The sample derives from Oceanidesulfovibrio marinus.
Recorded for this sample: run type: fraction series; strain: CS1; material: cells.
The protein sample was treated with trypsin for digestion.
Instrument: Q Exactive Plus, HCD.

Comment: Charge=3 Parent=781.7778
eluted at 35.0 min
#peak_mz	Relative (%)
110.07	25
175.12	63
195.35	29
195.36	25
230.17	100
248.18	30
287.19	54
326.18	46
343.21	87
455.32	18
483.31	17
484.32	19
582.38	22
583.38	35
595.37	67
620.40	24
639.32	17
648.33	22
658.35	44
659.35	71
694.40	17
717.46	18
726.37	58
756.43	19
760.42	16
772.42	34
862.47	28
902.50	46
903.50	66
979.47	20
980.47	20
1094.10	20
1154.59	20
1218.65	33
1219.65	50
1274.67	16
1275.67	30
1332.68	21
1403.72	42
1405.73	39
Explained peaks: no ion series assigned
Candidate peptides: unassigned